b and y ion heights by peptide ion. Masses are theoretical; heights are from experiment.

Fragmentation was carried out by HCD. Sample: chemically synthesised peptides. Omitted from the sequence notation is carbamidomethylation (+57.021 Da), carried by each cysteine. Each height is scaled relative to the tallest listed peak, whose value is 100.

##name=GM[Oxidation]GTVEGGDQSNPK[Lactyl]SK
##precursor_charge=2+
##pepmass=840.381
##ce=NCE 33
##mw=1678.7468
mass/charge  I(rel)  label
147.113  15  y1
262.086  56  b3
363.133  32  b4
591.244  26  b6
1089.517  100  y10
1317.628  23  y12
1418.676  9  y13
END

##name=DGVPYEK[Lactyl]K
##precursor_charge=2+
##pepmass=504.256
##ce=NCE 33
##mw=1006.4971
mass/charge  I(rel)  label
147.113  11  y1
173.056  20  b2
272.124  8  b3
347.229  38  y2
368.697  67  y5^2
369.177  1  b4
476.271  19  y3
639.335  33  y4
736.388  100  y5
END

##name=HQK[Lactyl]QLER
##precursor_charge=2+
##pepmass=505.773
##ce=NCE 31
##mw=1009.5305
mass/charge  I(rel)  label
175.119  59  y1
266.125  56  b2
297.653  2  b4^2
304.162  9  y2
373.214  1  y5^2
417.246  12  y3
418.717  1  b6^2
437.243  10  y6^2
466.241  10  b3
545.304  24  y4
594.299  10  b4
707.383  5  b5
745.420  90  y5
836.426  9  b6
873.479  100  y6
END

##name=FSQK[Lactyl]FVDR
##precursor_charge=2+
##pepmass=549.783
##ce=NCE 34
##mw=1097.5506
mass/charge  I(rel)  label
175.119  49  y1
235.108  12  b2
290.146  23  y2
363.166  9  b3
368.703  3  y5^2
389.214  30  y3
432.732  5  y6^2
476.248  7  y7^2
536.283  100  y4
563.282  7  b4
736.399  81  y5
864.457  54  y6
951.489  58  y7
END

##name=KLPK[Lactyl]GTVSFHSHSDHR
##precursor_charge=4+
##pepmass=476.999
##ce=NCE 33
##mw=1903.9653
mass/charge  I(rel)  label
175.119  19  y1
242.186  11  b2
257.622  1  y4^2
270.181  12  b4^2
292.467  2  y7^3
312.178  100  y2
326.152  2  y5^2
339.239  2  b3
341.490  2  y8^3
349.216  3  b6^2
369.668  5  y6^2
370.501  3  y9^3
403.523  1  y10^3
427.205  3  y3
438.197  22  y7^2
511.731  6  y8^2
514.237  10  y4
539.355  2  b4
555.247  30  y9^2
596.377  2  b5
604.781  8  y10^2
651.296  19  y5
655.305  2  y11^2
683.816  6  y12^2
697.424  9  b6
738.328  30  y6
783.874  2  y13^2
796.493  1  b7
875.387  6  y7
1109.487  2  y9
END

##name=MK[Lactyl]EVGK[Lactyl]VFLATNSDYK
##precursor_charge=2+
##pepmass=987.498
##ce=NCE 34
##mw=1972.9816
mass/charge  I(rel)  label
147.113  57  y1
310.176  37  y2
332.164  100  b2
461.206  68  b3
626.278  26  y5
727.326  63  y6
798.363  61  y7
911.447  40  y8
914.445  45  b15^2
1058.515  72  y9
1157.584  47  y10
1414.721  46  y12
1513.790  21  y13
END

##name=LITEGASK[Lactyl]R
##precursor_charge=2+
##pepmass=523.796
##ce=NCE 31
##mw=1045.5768
mass/charge  I(rel)  label
175.119  8  y1
227.175  31  b2
267.156  1  y4^2
295.666  1  y5^2
328.223  6  b3
360.188  1  y6^2
375.235  2  y2
410.712  4  y7^2
457.266  1  b4
462.267  9  y3
467.254  1  y8^2
514.287  1  b5
533.304  6  y4
585.324  1  b6
590.326  52  y5
719.368  23  y6
820.416  100  y7
872.472  1  b8
933.500  5  y8
END

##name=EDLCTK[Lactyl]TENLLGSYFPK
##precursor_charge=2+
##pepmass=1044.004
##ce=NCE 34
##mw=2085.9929
mass/charge  I(rel)  label
147.113  15  y1
244.166  100  y2
245.077  52  b2
358.161  19  b3
391.234  36  y3
554.297  13  y4
641.329  15  y5
698.351  48  y6
811.435  26  y7
924.519  12  y8
1038.562  15  y9
1167.604  22  y10
1268.652  44  y11
1468.768  17  y12
1569.816  15  y13
END

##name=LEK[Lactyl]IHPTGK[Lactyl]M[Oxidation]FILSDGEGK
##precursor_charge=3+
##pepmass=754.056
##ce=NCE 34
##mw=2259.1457
mass/charge  I(rel)  label
147.113  24  y1
204.134  31  y2
243.134  20  b2
390.198  35  y4
443.250  32  b3
505.225  21  y5
574.819  21  b9^2
592.257  54  y6
648.337  16  b10^2
693.393  19  b5
705.341  100  y7
721.871  9  b11^2
784.387  8  y14^2
818.425  36  y8
965.494  26  y9
1009.517  10  y17^2
1148.631  20  b9
1295.666  14  b10
1442.735  7  b11
END

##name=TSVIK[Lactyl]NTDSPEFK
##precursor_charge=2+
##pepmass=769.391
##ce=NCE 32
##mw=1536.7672
mass/charge  I(rel)  label
147.113  27  y1
189.087  37  b2
288.155  93  b3
294.181  44  y2
401.239  15  b4
423.224  5  y3
466.240  9  b8^2
469.217  2  y8^2
520.277  62  y4
558.283  1  b10^2
569.275  20  y9^2
601.356  5  b5
607.309  60  y5
625.817  15  y10^2
715.398  1  b6
722.336  28  y6
823.383  34  y7
931.473  1  b8
937.426  100  y8
1137.542  81  y9
1250.626  39  y10
1349.695  9  y11
1436.727  1  y12
END

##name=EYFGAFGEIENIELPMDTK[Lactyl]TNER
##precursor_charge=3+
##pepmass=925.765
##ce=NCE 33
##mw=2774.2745
mass/charge  I(rel)  label
175.119  6  y1
293.113  5  b2
304.162  1  y2
418.204  3  y3
440.182  2  b3
497.203  1  b4
519.252  9  y4
568.240  3  b5
582.272  27  y9^2
638.814  5  y10^2
715.309  3  b6
719.368  5  y5
772.330  2  b7
820.416  21  y6
901.373  8  b8
935.443  25  y7
1014.457  5  b9
1066.483  16  y8
1143.499  4  b10
1163.536  100  y9
1257.542  6  b11
1276.620  13  y10
1370.626  2  b12
1405.663  11  y11
1499.669  1  b13
1518.747  1  y12
1632.790  1  y13
END

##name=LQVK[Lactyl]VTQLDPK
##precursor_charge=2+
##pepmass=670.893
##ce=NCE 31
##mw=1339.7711
mass/charge  I(rel)  label
147.113  36  y1
242.150  96  b2
244.166  100  y2
341.218  18  b3
359.193  10  y3
472.277  8  y4
500.787  3  y8^2
541.334  11  b4
549.314  1  b9^2
550.322  7  y9^2
600.335  6  y5
614.351  1  y10^2
640.403  2  b5
701.383  26  y6
741.451  3  b6
800.451  26  y7
869.509  2  b7
982.593  1  b8
1000.567  24  y8
1097.620  1  b9
1099.636  46  y9
END